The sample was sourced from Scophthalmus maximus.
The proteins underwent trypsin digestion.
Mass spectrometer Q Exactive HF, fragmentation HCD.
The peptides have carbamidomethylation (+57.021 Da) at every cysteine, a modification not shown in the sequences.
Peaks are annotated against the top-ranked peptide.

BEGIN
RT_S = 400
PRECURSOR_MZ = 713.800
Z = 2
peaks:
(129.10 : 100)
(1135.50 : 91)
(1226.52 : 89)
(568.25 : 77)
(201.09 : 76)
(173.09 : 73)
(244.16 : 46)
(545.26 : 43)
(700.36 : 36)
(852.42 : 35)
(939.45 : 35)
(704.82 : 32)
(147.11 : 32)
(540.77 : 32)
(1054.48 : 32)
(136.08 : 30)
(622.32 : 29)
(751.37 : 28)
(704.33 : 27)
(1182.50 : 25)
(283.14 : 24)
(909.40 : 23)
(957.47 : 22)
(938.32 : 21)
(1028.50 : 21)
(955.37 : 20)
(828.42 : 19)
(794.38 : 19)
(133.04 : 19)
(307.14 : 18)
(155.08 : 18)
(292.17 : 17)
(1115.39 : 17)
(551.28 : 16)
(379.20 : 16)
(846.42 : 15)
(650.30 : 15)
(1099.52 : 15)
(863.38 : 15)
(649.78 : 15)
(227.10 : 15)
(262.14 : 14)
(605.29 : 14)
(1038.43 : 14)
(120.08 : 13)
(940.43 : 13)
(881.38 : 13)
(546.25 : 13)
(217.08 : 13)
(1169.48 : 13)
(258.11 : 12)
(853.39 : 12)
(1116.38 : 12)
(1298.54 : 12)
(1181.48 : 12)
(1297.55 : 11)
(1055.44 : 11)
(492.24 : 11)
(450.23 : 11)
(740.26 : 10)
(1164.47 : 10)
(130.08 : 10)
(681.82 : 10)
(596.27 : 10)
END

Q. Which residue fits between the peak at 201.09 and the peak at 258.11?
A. The separation is 57.02, consistent with glycine (G) at residue mass 57.02.

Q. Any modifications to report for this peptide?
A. Modifications to report: none.

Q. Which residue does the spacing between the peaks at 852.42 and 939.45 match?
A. For a gap of 87.03, the match is serine (S), with residue mass 87.03.

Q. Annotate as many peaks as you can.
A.
147.11	y1+
379.20	y3+
450.23	y4+
551.28	y5+
622.32	y6+
751.37	y7+
852.42	y8+
939.45	y9+
1054.48	y10+
1169.48	y11+
1226.52	y12+
201.09	b2+
258.11	b3+
129.10	y1-H2O+
130.08	y1-NH3+
605.29	y6-NH3+
173.09	a2+

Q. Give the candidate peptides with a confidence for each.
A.
1. AEGDDSTEATATMK (90%)

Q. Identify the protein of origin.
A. Vitellogenin domain-containing protein (apoba, A0A8D3CAT6), residues 1022 to 1035; it is shared, with other genes numbering 2.

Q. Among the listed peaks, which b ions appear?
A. b2 and b3.

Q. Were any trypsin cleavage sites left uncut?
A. Zero.

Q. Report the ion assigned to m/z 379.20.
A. Ion: y3+. m/z: 379.20. Corresponds to the last 3 residues (TMK), charge 1+.